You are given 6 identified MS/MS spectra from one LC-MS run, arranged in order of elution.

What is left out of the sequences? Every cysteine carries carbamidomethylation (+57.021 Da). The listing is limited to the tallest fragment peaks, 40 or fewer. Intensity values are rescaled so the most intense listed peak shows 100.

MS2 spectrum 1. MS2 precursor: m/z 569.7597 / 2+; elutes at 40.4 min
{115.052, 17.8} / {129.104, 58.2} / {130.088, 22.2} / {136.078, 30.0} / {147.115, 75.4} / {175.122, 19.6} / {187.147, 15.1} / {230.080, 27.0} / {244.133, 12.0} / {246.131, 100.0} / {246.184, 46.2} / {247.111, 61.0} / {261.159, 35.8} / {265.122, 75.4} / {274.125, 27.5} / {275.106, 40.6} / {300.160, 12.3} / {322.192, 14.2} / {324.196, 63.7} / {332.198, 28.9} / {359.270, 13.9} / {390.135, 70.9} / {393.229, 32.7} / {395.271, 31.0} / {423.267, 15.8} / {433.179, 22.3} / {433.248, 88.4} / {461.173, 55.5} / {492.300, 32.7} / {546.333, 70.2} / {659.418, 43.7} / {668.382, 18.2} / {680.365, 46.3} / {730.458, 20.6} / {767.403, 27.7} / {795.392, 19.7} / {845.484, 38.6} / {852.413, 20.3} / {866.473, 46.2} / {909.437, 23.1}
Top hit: GGDGGDGMVAFR
Assignment confidence: confident, 99%
Precursor mass error: +15.4 ppm; Observed mass: 1137.505 Da; Order not shown by the fragments: G7-M8
Fragment assignments: y1 +R = 175.122, y2 +F = 322.192, y3 +A = 393.229, y4 +V = 492.300, y6 +GM = 680.365, y7 +D = 795.392, y8 +G = 852.413, y9 +G = 909.437, b2 +GG = 115.052, b3 +D = 230.080
Further peaks fit a co-eluting peptide: EYDALITANK (2+), giving y1 = 147.115, y2 = 261.159, y3 = 332.198, y4 = 433.248, y5 = 546.333, y6 = 659.418, y7 = 730.458, y8 = 845.484

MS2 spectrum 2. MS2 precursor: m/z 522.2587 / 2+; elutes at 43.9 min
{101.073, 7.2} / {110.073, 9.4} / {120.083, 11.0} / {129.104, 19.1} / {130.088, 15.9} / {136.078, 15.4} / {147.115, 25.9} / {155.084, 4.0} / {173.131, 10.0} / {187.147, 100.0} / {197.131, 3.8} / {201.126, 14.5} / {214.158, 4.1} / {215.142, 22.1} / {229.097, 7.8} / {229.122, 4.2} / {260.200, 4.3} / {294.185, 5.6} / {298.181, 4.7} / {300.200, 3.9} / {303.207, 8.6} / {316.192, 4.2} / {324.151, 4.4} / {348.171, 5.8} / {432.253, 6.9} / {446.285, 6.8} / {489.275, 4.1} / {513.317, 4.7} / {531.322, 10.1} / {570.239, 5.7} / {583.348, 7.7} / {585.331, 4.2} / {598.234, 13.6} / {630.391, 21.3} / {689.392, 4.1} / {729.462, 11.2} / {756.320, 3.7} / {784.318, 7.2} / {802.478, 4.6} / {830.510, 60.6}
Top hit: (pyro)-QADYHWIK
Assignment confidence: fairly confident, 90%
Precursor mass error: +15.0 ppm; Observed mass: 1042.503 Da; Order not shown by the fragments: Q1-H5
Fragment assignments: y1 +K = 147.115, y2 +I = 260.200, b5 = 598.234, b6 +W = 784.318, y1-NH3 = 130.088, a2 = 155.084, immonium H = 110.073, immonium Y = 136.078

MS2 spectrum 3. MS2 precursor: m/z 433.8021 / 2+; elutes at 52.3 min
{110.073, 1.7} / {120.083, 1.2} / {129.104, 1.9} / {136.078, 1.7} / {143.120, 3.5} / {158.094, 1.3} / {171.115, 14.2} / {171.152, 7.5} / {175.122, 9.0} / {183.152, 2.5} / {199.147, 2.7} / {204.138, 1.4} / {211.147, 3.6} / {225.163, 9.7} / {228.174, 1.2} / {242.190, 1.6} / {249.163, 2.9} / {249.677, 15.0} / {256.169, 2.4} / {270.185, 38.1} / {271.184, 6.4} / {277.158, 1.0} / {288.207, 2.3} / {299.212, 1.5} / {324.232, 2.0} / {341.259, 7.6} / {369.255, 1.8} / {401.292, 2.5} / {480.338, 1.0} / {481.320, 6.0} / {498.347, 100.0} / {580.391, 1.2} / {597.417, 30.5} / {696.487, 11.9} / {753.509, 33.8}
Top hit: LGVVPILR
Assignment confidence: confident, 99%
Precursor mass error: +17.0 ppm; Observed mass: 865.590 Da; Order not shown by the fragments: none
Fragment assignments: y1 +R = 175.122, y2 +L = 288.207, y3 +I = 401.292, y4 +P = 498.347, y4^2 = 249.677, y5 +V = 597.417, y5^2 = 299.212, y6 +V = 696.487, y7 +G = 753.509, b2 +LG = 171.115, b3 +V = 270.185, b4 +V = 369.255, y1-NH3 = 158.094, y2-NH3 = 271.184, y4-H2O = 480.338, y4-NH3 = 481.320, y5-NH3 = 580.391, a2 = 143.120, a3 = 242.190, a4 = 341.259, internal-VV-CO = 171.152, internal-PI-CO = 183.152, internal-VV = 199.147, internal-PI = 211.147, internal-GVV = 256.169, internal-PIL = 324.232

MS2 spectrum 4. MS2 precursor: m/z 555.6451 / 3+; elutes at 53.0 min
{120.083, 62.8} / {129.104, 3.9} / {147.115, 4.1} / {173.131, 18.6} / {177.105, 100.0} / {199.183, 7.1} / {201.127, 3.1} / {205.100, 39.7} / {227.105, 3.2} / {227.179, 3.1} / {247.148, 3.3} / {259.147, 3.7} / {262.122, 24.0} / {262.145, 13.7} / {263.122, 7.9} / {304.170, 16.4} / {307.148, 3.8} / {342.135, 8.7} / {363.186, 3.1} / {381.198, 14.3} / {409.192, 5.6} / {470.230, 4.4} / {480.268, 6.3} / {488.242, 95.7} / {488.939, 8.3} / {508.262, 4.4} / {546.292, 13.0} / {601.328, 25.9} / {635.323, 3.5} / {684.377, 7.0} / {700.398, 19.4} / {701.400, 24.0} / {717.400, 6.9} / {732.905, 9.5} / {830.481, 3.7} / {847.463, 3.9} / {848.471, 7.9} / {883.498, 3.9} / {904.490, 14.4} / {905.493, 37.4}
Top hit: SLPTELGHITDVINR
Assignment confidence: fairly confident, 90%
Precursor mass error: +14.5 ppm; Observed mass: 1663.913 Da; Order not shown by the fragments: S1-L2, T4-H8, T10-R15
Fragment assignments: y6 = 717.400, y7 +I = 830.481, y12^2 = 684.377, y13^2 +P = 732.905, y13^3 = 488.939, b2 +SL = 201.127, a2 = 173.131
Further peaks fit a co-eluting peptide: GFGFVIPEDK (2+), giving y1 = 147.115, b2 = 205.100, b3 = 262.122, y2 = 262.145, b4 = 409.192, y4 = 488.242, b5 = 508.262, y5 = 601.328, y6 = 700.398, y7 = 847.463, y8 = 904.490

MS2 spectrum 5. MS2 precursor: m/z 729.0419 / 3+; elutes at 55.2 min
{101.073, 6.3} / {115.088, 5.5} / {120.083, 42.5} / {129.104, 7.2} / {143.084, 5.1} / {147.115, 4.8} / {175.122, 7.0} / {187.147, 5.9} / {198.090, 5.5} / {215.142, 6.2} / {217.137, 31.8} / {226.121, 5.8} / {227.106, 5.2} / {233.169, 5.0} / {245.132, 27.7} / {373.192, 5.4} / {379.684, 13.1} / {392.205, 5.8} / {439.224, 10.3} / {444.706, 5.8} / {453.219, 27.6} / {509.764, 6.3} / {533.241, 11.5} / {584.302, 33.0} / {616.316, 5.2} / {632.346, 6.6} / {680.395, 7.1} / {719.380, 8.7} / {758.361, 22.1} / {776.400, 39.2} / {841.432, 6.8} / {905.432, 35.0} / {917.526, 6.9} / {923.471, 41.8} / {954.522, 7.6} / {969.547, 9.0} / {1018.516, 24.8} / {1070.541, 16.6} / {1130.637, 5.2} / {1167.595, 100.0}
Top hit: AAM(ox)KDPQFIPFFGSSELQR
Assignment confidence: confident, 99%
Precursor mass error: +16.7 ppm; Observed mass: 2184.104 Da; Order not shown by the fragments: M3-D5, P6-Q7, S15-Q18
Fragment assignments: y1 +R = 175.122, y5 = 632.346, y6 +S = 719.380, y7 +G = 776.400, y8 +F = 923.471, y9 +F = 1070.541, y10 +P = 1167.595, y10^2 = 584.302, b2 +AA = 143.084, b5 +M(ox)KD = 533.241, b7 +PQ = 758.361, b7^2 = 379.684, b8 +F = 905.432, b8^2 = 453.219, b9 +I = 1018.516, b9^2 = 509.764, b3-CH4SO = 226.121, b8-CH4SO = 841.432, b8-NH3^2 = 444.706, b9-CH4SO = 954.522, a2 = 115.088, internal-PF-CO = 217.137, internal-PF = 245.132, internal-PQF = 373.192, internal-PFF = 392.205, immonium Q = 101.073, immonium F = 120.083

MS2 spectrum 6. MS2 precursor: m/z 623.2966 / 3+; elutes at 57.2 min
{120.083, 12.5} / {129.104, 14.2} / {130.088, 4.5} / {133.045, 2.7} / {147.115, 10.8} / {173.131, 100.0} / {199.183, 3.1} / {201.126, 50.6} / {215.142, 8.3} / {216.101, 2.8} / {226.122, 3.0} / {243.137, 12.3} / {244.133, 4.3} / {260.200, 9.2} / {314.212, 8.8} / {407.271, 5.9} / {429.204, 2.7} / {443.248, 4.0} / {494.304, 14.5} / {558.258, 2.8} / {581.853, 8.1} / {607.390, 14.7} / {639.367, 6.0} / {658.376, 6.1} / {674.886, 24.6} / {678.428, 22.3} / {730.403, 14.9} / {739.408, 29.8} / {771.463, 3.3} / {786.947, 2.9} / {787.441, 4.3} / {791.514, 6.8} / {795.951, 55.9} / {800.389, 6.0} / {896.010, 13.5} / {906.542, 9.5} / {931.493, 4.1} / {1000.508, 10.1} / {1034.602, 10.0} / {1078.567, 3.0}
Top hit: TNGEDCLFCLGFLGHK
Assignment confidence: fairly confident, 90%
Precursor mass error: +15.3 ppm; Observed mass: 1866.868 Da; Order not shown by the fragments: T1-N2, G3-L7, G11-H15
Fragment assignments: y1 +K = 147.115, y6 = 658.376, y7 +L = 771.463, y8 +C = 931.493, y9 +F = 1078.567, b2 +TN = 216.101, y1-H2O = 129.104, y1-NH3 = 130.088, immonium F = 120.083, immonium C(cam) = 133.045

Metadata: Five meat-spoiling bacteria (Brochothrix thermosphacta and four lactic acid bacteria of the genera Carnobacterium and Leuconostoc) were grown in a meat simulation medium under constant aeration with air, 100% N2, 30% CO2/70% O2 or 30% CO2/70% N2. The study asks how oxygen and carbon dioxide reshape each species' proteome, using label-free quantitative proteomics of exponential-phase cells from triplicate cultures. Sample details: material: bacterial cells; medium: meat simulation medium; time: exponential growth phase. Protein cleavage by trypsin. Instrument: Q Exactive HF-X; fragmentation: HCD.